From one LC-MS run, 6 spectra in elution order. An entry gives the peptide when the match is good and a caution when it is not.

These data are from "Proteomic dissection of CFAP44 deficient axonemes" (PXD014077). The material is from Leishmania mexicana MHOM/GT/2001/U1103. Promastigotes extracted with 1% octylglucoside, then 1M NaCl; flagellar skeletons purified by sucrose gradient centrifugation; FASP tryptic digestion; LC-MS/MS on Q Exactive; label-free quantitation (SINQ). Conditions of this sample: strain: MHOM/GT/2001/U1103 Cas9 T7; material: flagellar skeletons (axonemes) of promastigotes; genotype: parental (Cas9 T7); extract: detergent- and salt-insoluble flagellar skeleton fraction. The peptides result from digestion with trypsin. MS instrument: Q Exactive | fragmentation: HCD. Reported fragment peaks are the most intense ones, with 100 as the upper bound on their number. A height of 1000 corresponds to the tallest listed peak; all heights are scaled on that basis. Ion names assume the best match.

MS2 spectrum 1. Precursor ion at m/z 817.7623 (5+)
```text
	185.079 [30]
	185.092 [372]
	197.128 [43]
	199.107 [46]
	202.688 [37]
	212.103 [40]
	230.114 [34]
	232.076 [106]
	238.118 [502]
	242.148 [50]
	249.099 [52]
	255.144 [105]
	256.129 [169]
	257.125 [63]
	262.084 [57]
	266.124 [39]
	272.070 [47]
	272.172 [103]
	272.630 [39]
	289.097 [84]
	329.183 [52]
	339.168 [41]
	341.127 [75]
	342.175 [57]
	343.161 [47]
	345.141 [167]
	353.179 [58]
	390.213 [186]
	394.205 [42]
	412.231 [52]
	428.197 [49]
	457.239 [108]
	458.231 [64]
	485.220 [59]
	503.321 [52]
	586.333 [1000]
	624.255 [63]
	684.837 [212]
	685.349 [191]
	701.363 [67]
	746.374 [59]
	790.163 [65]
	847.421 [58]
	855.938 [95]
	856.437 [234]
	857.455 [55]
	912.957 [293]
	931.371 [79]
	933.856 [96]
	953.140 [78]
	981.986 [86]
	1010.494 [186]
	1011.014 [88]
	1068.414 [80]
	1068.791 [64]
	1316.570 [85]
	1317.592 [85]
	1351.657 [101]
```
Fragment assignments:
| m/z | ion |
|---|---|
| 272.172 | y_2 |
| 586.333 | y_5 |
| 701.363 | y_6 |
| 684.837 | y_11 2+ |
| 855.938 | y_14 2+ |
| 981.986 | y_16 2+ |
| 1010.494 | y_17 2+ |
| 1316.570 | y_21 2+ |
| 1068.791 | y_26 3+ |
| 185.092 | b_2 |
| 256.129 | b_3 |
| 353.179 | b_4 |
| 255.144 | y_2-NH3 |
| 342.175 | y_6-H2O 2+ |
| 1351.657 | y_11-NH3 |
| 847.421 | y_14-NH3 2+ |
| 238.118 | b_3-H2O |
| 199.107 | int PT |
| 212.103 | int PN |
| 230.114 | int TQ |
| 242.148 | int QL |
| 262.084 | int TC(cam) |
| 266.124 | int QH |
| 289.097 | int C(cam)Q |
| 345.141 | int N(deam)TQ |
| 624.255 | int PTC(cam)QH |
| 856.437 | y_14 2+ iso1 |
Interpretation: PSAPTC(cam)QHGSYHQC(cam)EC(cam)YGHN(deam)TQLPNYRHDISNPR as its M+2 isotope [0.45]; else PSAPTC(cam)QHGSYHQC(cam)EC(cam)YGHNTQLPNYRHDISNPR as its M+3 isotope [0.40]
Taxon: Leishmania mexicana | Measured neutral mass: 4083.775 Da (M+2 peak)

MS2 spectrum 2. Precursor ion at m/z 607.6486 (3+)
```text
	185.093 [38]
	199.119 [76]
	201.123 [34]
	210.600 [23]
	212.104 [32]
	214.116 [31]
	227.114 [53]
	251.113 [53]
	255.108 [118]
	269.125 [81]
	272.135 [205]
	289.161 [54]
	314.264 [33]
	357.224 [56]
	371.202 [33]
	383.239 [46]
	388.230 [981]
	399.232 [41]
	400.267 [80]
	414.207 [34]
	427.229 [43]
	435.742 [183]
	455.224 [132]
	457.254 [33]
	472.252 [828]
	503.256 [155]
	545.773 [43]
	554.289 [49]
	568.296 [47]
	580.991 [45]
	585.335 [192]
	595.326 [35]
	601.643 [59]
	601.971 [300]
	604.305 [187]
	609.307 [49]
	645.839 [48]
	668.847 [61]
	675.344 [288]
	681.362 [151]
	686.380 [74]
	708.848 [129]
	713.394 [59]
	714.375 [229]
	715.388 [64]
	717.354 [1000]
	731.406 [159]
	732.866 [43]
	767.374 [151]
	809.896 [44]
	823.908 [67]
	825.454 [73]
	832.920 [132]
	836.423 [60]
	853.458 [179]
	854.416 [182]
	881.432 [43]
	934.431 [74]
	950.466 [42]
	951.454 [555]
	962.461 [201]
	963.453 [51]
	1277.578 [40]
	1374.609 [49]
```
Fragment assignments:
| m/z | ion |
|---|---|
| 289.161 | y_2 |
| 388.230 | y_3 |
| 503.256 | y_4 |
| 604.305 | y_5 |
| 767.374 | y_6 |
| 854.416 | y_7 |
| 951.454 | y_8 |
| 554.289 | y_9 2+ |
| 675.344 | y_11 2+ |
| 732.866 | y_12 2+ |
| 832.920 | y_14 2+ |
| 357.224 | b_3 |
| 472.252 | b_4 |
| 585.335 | b_5 |
| 714.375 | b_6 |
| 435.742 | b_7 2+ |
| 609.307 | b_10 2+ |
| 717.354 | b_12 2+ |
| 823.908 | b_14 2+ |
| 272.135 | y_2-NH3 |
| 371.202 | y_3-NH3 |
| 934.431 | y_8-NH3 |
| 545.773 | y_9-NH3 2+ |
| 227.114 | b_2-NH3 |
| 455.224 | b_4-NH3 |
| 853.458 | b_7-NH3 |
| 427.229 | b_7-NH3 2+ |
| 708.848 | b_12-NH3 2+ |
| 686.380 | a_6 |
| 601.643 | precursor-H2O 3+ |
| 601.971 | precursor-NH3 3+ |
| 185.093 | int PS |
| 201.123 | int SL |
| 399.232 | int IER |
Interpretation: RSLDIERPSYTN(deam)VNR [0.99]
Elemental formula: C76H125N25O27 | Monoisotopic mass: 1819.9177 Da | Precursor mass error: +3.5 ppm | Measured neutral mass: 1819.924 Da | Stretches of unproven order: S2-L3

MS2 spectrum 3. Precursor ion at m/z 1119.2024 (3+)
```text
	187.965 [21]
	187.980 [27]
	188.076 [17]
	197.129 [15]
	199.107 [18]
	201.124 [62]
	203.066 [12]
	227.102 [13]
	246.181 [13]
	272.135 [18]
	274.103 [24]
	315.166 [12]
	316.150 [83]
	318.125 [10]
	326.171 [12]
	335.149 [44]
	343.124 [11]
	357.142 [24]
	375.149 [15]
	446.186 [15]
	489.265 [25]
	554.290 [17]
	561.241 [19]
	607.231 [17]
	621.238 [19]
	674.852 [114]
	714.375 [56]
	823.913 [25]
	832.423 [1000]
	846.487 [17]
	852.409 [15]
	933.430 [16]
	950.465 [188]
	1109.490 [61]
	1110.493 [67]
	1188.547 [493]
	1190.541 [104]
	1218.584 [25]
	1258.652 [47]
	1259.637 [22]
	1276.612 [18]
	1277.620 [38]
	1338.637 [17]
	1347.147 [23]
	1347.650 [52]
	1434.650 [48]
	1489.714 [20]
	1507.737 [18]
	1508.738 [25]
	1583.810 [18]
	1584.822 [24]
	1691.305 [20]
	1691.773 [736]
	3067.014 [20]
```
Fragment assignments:
| m/z | ion |
|---|---|
| 246.181 | y_2 |
| 489.265 | y_4 |
| 852.409 | y_7 |
| 1109.490 | y_9 |
| 1434.650 | y_12 |
| 375.149 | b_4 |
| 446.186 | b_5 |
| 1507.737 | b_15 |
| 357.142 | b_4-H2O |
| 1110.493 | y_9 iso1 |
| 1508.738 | b_15 iso1 |
Interpretation: TASDASEPPAARPQKPEGEPVEPC(cam)TFDNEVK as its M+2 isotope [0.80]; else TASDASEPPAARPQ(deam)KPEGEPVEPC(cam)TFDNEVK as its M+1 isotope [0.10]
Taxon: Leishmania mexicana | Measured neutral mass: 3354.585 Da (M+2 peak)

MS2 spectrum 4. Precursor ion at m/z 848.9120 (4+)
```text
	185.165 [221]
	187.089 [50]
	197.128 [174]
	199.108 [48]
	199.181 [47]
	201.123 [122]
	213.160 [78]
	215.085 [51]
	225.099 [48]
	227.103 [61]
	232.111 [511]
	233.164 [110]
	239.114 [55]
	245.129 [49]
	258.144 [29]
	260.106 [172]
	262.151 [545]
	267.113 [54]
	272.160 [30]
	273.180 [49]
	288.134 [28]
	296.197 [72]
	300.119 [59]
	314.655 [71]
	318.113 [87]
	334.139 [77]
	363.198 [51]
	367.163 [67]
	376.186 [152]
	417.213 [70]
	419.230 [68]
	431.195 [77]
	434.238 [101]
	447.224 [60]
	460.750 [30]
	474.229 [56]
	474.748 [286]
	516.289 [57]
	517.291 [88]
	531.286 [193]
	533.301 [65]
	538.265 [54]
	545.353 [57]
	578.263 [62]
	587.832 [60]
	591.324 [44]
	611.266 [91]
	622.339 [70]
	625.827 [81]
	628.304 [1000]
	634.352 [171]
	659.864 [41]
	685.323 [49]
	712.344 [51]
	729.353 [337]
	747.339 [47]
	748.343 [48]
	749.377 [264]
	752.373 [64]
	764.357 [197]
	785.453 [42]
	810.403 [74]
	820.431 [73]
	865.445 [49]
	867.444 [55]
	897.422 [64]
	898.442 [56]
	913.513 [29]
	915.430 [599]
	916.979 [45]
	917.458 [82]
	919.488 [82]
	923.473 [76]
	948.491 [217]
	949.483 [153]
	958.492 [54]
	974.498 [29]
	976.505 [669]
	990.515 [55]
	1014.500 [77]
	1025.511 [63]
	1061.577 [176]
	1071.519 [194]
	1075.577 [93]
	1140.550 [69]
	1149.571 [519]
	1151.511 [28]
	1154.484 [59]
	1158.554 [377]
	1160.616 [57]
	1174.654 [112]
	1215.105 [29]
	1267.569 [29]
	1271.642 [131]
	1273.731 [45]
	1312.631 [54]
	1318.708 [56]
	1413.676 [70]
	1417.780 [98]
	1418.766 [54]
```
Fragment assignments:
| m/z | ion |
|---|---|
| 262.151 | y_2 |
| 363.198 | y_3 |
| 434.238 | y_4 |
| 533.301 | y_5 |
| 634.352 | y_6 |
| 749.377 | y_7 |
| 919.488 | y_9 |
| 976.505 | y_10 |
| 1075.577 | y_11 |
| 376.186 | b_3 |
| 447.224 | b_4 |
| 578.263 | b_5 |
| 1160.616 | b_11 |
| 417.213 | y_4-NH3 |
| 958.492 | y_10-H2O |
| 974.498 | b_9-H2O |
| 1312.631 | b_28-H2O 2+ |
| 233.164 | a_2 |
| 419.230 | a_4 |
| 258.144 | int TVG |
| 272.160 | int TVA |
| 318.113 | int DAM |
| 334.139 | int FDA |
| 431.195 | int DAML |
Interpretation: LFDAMLLSTPAGAHSNGSDAGSNTVGAVDTVATSR as its M+2 isotope [0.40]; else LFDAMLLSTPAGAHSN(deam)GSDAGSNTVGAVDTVATSR as its M+1 isotope [0.40]; else LFDAMLLSTPAGAHSNGSDAGSN(deam)TVGAVDTVATSR as its M+1 isotope [0.05]
Taxon: Leishmania mexicana | Measured neutral mass: 3391.619 Da (M+2 peak)

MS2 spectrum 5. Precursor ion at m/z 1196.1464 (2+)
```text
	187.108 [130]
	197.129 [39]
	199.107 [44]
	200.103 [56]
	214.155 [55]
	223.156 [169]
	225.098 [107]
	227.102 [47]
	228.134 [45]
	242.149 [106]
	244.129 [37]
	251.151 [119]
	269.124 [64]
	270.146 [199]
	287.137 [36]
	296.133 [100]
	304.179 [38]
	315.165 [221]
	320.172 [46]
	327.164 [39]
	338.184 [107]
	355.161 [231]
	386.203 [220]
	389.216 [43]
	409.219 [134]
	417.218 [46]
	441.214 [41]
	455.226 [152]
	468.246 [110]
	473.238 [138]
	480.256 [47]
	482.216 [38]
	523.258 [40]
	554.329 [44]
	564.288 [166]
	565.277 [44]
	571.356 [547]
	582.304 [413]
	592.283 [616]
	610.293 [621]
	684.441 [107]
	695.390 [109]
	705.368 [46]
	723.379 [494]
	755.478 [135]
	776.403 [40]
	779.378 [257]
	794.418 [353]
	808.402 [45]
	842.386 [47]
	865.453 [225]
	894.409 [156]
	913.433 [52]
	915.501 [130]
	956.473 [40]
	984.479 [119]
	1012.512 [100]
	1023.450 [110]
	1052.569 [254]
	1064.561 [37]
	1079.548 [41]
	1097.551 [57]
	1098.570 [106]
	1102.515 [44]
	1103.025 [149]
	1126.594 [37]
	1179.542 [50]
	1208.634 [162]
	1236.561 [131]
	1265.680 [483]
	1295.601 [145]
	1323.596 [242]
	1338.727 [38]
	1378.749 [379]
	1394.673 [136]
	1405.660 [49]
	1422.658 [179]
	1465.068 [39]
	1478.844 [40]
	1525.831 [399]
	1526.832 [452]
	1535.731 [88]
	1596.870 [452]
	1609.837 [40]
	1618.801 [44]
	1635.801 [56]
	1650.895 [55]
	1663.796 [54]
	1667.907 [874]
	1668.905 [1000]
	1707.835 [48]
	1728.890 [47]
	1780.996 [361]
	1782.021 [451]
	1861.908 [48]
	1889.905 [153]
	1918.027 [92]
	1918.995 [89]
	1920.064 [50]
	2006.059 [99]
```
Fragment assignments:
| m/z | ion |
|---|---|
| 571.356 | y_5 |
| 684.441 | y_6 |
| 755.478 | y_7 |
| 915.501 | y_8 |
| 1052.569 | y_9 |
| 1265.680 | y_12 |
| 1378.749 | y_13 |
| 1525.831 | y_14 |
| 1596.870 | y_15 |
| 1667.907 | y_16 |
| 1780.996 | y_17 |
| 1918.027 | y_18 |
| 187.108 | b_2 |
| 315.165 | b_3 |
| 386.203 | b_4 |
| 473.238 | b_5 |
| 610.293 | b_6 |
| 723.379 | b_7 |
| 794.418 | b_8 |
| 865.453 | b_9 |
| 1012.512 | b_10 |
| 1338.727 | b_14 |
| 1635.801 | b_16 |
| 554.329 | y_5-NH3 |
| 1650.895 | y_16-NH3 |
| 455.226 | b_5-H2O |
| 592.283 | b_6-H2O |
| 705.368 | b_7-H2O |
| 776.403 | b_8-H2O |
| 1618.801 | b_16-NH3 |
| 582.304 | a_6 |
| 200.103 | int QA |
| 223.156 | int HI-CO |
| 225.098 | int SH |
| 228.134 | int VQ |
| 251.151 | int HI |
| 269.124 | int QAS-H2O |
| 287.137 | int QAS |
| 296.133 | int ASH |
| 320.172 | int SHI-H2O |
| 338.184 | int SHI |
| 389.216 | int AFLG |
| 409.219 | int ASHI |
| 482.216 | int HC(cam)AL |
| 1526.832 | y_14 iso1 |
| 1668.905 | y_16 iso1 |
Interpretation: SVQASHIAAFLGGVHC(cam)ALPSLVR as its M+1 isotope [0.99]
Elemental formula: C106H172N32O29S | Monoisotopic mass: 2389.2689 Da | Taxon: Leishmania mexicana | Measured neutral mass: 2390.278 Da (M+1 peak) | Stretches of unproven order: S1-V2, G12-V14, P19-R23

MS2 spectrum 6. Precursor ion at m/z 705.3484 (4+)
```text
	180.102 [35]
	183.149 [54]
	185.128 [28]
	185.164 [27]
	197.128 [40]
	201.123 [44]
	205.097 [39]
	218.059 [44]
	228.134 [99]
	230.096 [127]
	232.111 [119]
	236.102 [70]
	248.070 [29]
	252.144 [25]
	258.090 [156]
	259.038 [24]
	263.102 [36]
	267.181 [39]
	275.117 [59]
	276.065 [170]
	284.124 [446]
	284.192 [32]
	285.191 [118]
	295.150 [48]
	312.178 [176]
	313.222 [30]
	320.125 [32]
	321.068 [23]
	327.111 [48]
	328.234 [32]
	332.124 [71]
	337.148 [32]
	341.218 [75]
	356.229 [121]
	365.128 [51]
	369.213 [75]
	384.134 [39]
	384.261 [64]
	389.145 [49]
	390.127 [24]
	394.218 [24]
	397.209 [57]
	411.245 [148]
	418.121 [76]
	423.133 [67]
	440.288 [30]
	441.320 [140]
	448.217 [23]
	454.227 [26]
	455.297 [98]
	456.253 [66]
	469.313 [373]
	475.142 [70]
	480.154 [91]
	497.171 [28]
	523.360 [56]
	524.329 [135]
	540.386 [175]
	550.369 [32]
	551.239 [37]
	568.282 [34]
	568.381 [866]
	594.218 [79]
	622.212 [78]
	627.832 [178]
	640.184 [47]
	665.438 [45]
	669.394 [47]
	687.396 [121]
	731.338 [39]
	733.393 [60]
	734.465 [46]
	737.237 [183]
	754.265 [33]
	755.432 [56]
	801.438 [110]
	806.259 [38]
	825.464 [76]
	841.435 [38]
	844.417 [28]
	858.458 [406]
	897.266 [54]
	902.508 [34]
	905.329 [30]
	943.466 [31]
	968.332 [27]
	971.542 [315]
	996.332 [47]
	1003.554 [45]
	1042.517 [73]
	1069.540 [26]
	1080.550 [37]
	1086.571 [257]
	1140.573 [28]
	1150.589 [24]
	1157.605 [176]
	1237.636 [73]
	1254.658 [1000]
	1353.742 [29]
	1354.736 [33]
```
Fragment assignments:
| m/z | ion |
|---|---|
| 312.178 | y_2 |
| 411.245 | y_3 |
| 524.329 | y_4 |
| 687.396 | y_5 |
| 801.438 | y_6 |
| 858.458 | y_7 |
| 971.542 | y_8 |
| 1086.571 | y_9 |
| 1157.605 | y_10 |
| 1254.658 | y_11 |
| 627.832 | y_11 2+ |
| 285.191 | b_3 |
| 356.229 | b_4 |
| 469.313 | b_5 |
| 568.381 | b_6 |
| 665.438 | b_7 |
| 825.464 | b_8 |
| 1042.517 | b_10 |
| 295.150 | y_2-NH3 |
| 394.218 | y_3-NH3 |
| 841.435 | y_7-NH3 |
| 1069.540 | y_9-NH3 |
| 1140.573 | y_10-NH3 |
| 1237.636 | y_11-NH3 |
| 267.181 | b_3-H2O |
| 550.369 | b_6-H2O |
| 328.234 | a_4 |
| 441.320 | a_5 |
| 540.386 | a_6 |
| 185.128 | int AI |
| 197.128 | int VP |
| 205.097 | int GF |
| 218.059 | int C(cam)G |
| 228.134 | int GVA |
| 230.096 | int PC(cam)-CO |
| 248.070 | int DC(cam)-CO |
| 258.090 | int PC(cam) |
| 263.102 | int FD |
| 276.065 | int DC(cam) |
| 284.124 | int PAD |
| 320.125 | int GFD |
| 321.068 | int C(cam)C(cam) |
| 341.218 | int GVAI |
| 365.128 | int C(cam)GF |
| 397.209 | int PADL |
| 418.121 | int PC(cam)C(cam) |
| 423.133 | int FDC(cam) |
| 448.217 | int LGNY |
| 454.227 | int PADLG |
| 475.142 | int PC(cam)C(cam)G |
| 480.154 | int C(cam)GFD |
| 622.212 | int PC(cam)C(cam)GF |
| 737.237 | int PC(cam)C(cam)GFD |
Interpretation: KGVAIVPC(cam)C(cam)GFDC(cam)VPADLGNYLVHR as its M+1 isotope [0.99]
Elemental formula: C123H193N35O35S3 | Monoisotopic mass: 2816.3560 Da | Taxon: Leishmania mexicana | Measured neutral mass: 2817.364 Da (M+1 peak) | Stretches of unproven order: K1-V3, C9-G10, F11-V14, H24-R25